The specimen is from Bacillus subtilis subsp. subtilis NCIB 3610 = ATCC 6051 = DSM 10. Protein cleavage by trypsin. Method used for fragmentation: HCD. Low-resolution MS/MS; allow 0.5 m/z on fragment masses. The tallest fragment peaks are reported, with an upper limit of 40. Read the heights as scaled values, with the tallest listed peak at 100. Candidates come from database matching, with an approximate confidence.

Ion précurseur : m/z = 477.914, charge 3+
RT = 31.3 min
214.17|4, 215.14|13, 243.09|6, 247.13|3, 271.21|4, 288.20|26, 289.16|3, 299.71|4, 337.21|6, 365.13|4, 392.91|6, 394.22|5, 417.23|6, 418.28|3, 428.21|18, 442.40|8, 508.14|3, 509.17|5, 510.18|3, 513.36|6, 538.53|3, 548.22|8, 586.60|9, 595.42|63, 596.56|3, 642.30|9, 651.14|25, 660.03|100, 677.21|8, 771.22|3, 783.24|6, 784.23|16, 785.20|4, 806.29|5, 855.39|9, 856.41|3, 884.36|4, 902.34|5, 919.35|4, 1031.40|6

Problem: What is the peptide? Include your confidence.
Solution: IENRIEEMEIR - 0.99

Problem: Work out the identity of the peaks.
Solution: 215.14: a2; 243.09: b2; 271.21: y2-NH3; 288.20: y2; 417.23: y3; 508.14: b8(2+); 513.36: b4; 548.22: y4; 586.60: y9-H2O(2+) or y9-NH3(2+); 595.42: y9(2+); 651.14: y10-H2O(2+) or y10-NH3(2+); 660.03: y10(2+); 677.21: y5; 806.29: y6; 884.36: b7; 919.35: y7

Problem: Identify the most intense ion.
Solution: The peak at m/z 660.03 is the ion y10(2+), which here means the last 10 residues (ENRIEEMEIR), charge 2+.

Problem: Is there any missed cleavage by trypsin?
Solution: Missed sites: 1, after R4.

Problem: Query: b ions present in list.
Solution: b2, b4, b7 and b8.